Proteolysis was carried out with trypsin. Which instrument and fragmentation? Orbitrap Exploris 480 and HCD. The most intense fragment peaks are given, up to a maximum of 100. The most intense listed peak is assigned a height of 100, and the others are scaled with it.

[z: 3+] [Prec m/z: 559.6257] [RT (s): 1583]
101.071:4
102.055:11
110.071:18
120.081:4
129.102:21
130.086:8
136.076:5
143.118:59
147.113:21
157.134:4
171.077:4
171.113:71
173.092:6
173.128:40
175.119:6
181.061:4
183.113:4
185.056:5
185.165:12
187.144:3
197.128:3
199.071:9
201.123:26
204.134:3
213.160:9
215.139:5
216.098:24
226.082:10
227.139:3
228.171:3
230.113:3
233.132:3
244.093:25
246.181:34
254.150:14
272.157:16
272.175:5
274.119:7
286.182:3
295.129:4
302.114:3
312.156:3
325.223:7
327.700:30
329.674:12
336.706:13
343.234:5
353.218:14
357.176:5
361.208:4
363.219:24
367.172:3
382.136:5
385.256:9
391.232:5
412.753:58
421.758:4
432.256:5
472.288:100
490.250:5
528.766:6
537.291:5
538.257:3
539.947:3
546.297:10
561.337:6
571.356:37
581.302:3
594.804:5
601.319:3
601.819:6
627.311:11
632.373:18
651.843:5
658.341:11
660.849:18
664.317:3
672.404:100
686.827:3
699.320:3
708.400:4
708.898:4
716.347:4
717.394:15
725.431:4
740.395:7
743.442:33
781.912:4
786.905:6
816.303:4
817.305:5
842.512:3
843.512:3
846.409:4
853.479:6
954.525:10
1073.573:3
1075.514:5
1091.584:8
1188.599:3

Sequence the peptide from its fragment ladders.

The precursor m/z of 559.6257 at charge 3+ translates to a neutral mass of 1675.855 Da.

y ladder, starting at 19.018 for water plus a proton, read from the C-terminus:
y1 147.113: +128.095 = K
y2 246.181: +99.068 = V
y3 361.208: +115.027 = D
y4 490.250: +129.042 = E
y5 627.311: +137.061 = H
y6 740.395: +113.084 = L/I
y7 853.479: +113.084 = L/I
y8 954.525: +101.046 = T
y9 1091.584: +137.059 = H
The gap from the last y ion to the whole peptide (MH+) is 585.28, which corresponds to residues not identified by this step

b-ion series, N-terminus onward, starting at 1.007 (a proton):
b2 244.093: +243.086 = a mass that would fit D + Q, or E + N, or G + W
b3 357.176: +113.083 = L/I

b 357.176 plus y 1091.584 differs from the neutral mass plus two protons by 229.11 = a mass that would fit Q + T

These steps get as far as [gap 243.086]L[gap 229.11]HTLLHEDVK, leaving the gaps open. L stands for leucine or isoleucine, which have the same mass.

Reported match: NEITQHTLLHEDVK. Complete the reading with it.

The gap of 243.086 is NE, calculated 243.086.
The gap of 229.11 is TQ, calculated 229.106.
Whole peptide: calculated 1675.853 Da, measured 1675.855.

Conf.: 99%
Identified fragments:
101.071  imm Q
102.055  imm E
110.071  imm H
129.102  y1-H2O
130.086  y1-NH3
147.113  y1
216.098  a2
226.082  b2-H2O
228.171  y2-H2O
244.093  b2
246.181  y2
357.176  b3
361.208  y3
367.172  internal-TQH
382.136  internal-HED
490.250  y4
537.291  y9-H2O^2
546.297  y9^2
601.319  y10-H2O^2
627.311  y5
651.843  y11-H2O^2
660.849  y11^2
716.347  b12^2
717.394  y12^2
740.395  y6
781.912  y13^2
853.479  y7
954.525  y8
1073.573  y9-H2O
1091.584  y9